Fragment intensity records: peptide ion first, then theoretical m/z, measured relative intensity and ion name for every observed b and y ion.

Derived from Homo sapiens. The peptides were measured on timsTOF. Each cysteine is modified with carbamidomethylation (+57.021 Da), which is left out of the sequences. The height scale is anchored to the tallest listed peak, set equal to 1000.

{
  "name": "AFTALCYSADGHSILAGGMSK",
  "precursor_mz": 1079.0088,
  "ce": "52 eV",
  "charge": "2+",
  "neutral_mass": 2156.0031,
  "mz_array": [391.198,479.228,504.282,550.265,663.349,664.312,827.376,863.466,914.408,1057.546,1100.472,1172.573,1243.610,1294.552,1330.642,1493.705],
  "intensity_array": [763,188,1000,325,938,737,812,650,188,475,587,725,850,538,488,400],
  "assignment": ["b4","y5","b5","y6","y7","b6","b7","y9","b8","y11","b10","y12","y13","b12","y14","y15"]
}

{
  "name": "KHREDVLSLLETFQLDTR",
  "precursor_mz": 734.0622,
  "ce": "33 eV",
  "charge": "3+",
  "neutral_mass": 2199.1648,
  "mz_array": [276.167,483.262,504.278,539.804,596.346,632.336,711.391,779.405,878.484,880.452,1009.495,1122.579,1235.663],
  "intensity_array": [470,843,455,672,276,522,1000,381,149,560,813,291,358],
  "assignment": ["y2","b8^2","y4","b9^2","b10^2","y5","b12^2","y6","b7","y7","y8","y9","y10"]
}

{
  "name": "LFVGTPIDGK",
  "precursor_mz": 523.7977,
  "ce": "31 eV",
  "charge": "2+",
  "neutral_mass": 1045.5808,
  "mz_array": [261.160,319.161,432.245,529.298,630.346,687.367,786.436,933.504],
  "intensity_array": [1000,387,874,721,648,532,487,955],
  "assignment": ["b2","y3","y4","y5","y6","y7","y8","y9"]
}

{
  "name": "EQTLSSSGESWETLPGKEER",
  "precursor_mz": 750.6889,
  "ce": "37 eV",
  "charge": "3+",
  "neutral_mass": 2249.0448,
  "mz_array": [258.108,359.156,472.240,561.299,618.321,666.333,715.373,730.854,802.881,828.457,846.397,889.913,919.400,929.505,946.455,996.979,1058.548,1331.659],
  "intensity_array": [600,170,792,296,407,918,526,778,970,467,1000,504,629,407,985,496,370,67],
  "assignment": ["b2","b3","b4","y4","y5","y11^2","y6","y12^2","y14^2","y7","y15^2","y16^2","b9","y8","y17^2","y18^2","y9","y11"]
}

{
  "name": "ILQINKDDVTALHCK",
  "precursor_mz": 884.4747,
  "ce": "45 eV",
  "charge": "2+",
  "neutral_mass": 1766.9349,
  "mz_array": [355.234,444.202,468.318,557.286,628.324,729.371,825.483,828.440,940.510,1058.494,1186.589,1300.631,1324.747,1413.715],
  "intensity_array": [233,722,622,589,689,1000,544,933,300,100,567,344,578,111],
  "assignment": ["b3","y3","b4","y4","y5","y6","b7","y7","b8","y9","y10","y11","b12","y12"]
}

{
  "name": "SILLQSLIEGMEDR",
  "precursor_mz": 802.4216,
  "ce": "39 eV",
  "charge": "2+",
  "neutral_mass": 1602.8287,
  "mz_array": [290.146,314.207,419.188,427.292,550.229,555.350,607.250,642.382,736.293,755.466,849.377,962.461,1049.493,1177.552,1290.636,1403.720],
  "intensity_array": [423,440,327,339,393,244,369,333,1000,577,310,286,363,440,292,196],
  "assignment": ["y2","b3","y3","b4","y4","b5","y5","b6","y6","b7","y7","y8","y9","y10","y11","y12"]
}

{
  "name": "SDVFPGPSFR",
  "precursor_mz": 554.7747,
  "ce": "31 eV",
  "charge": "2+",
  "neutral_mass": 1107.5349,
  "mz_array": [203.066,302.135,409.219,506.272,546.256,563.294,660.346,807.415,906.483],
  "intensity_array": [213,204,152,126,152,173,1000,204,201],
  "assignment": ["b2","b3","y3","y4","b5","y5","y6","y7","y8"]
}

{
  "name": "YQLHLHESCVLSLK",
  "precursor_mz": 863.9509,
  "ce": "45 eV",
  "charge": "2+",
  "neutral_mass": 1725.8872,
  "mz_array": [260.197,347.229,405.213,460.313,542.272,559.381,655.356,792.415,806.444,921.458,935.487,1008.490,1072.546,1185.630,1322.688],
  "intensity_array": [107,473,821,1000,196,831,804,295,402,357,339,295,295,286,428],
  "assignment": ["y2","y3","b3","y4","b4","y5","b5","b6","y7","b7","y8","b8","y9","y10","y11"]
}